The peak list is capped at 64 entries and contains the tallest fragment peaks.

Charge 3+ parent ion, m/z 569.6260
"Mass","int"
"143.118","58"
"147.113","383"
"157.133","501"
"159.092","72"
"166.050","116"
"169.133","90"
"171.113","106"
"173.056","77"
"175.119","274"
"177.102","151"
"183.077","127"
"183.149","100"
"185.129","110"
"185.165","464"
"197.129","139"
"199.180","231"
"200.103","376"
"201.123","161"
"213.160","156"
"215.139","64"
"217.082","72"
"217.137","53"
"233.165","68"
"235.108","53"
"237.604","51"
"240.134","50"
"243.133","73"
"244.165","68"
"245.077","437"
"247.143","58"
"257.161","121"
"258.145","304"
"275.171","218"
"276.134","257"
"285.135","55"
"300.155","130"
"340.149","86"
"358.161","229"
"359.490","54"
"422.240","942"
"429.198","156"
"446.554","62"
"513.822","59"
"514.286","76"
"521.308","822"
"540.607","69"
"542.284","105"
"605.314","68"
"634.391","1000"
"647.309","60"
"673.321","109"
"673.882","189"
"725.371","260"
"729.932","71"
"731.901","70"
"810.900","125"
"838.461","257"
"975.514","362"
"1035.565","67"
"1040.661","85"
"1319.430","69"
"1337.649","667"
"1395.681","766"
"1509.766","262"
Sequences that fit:
1. ALDELMDGDIIVFQK | confident, 99%
Mods: none; Molecular formula: C76H123N17O25S; Share of listed intensity explained: 41%; Bonds covered: 10 of 14; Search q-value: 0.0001; Protein match: Ubiquitin carboxyl-terminal hydrolase 7 (Usp7, Q6A4J8); Precursor neutral mass: 1705.856 Da
Peaks accounted for: 147.113 (y1); 157.133 (a2); 185.129 (b2); 257.161 (y2-H2O); 258.145 (y2-NH3); 275.171 (y2); 300.155 (b3); 340.149 (int LDE-H2O); 358.161 (int LDE); 422.240 (y3); 429.198 (b4); 514.286 (a5); 521.308 (y4); 542.284 (b5); 634.391 (y5); 673.321 (b6)

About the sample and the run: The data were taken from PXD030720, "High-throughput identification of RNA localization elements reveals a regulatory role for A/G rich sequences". Source species: Mus musculus. Experimental condition: material: RNA pull-down eluate from differentiated neuronal cell lysate; extract: desthiobiotinylated RNA affinity purification. The protease used was trypsin. MS used: Q Exactive HF. The peak lists were processed by MaxQuant, which moves fragments of known charge to their 1+ m/z.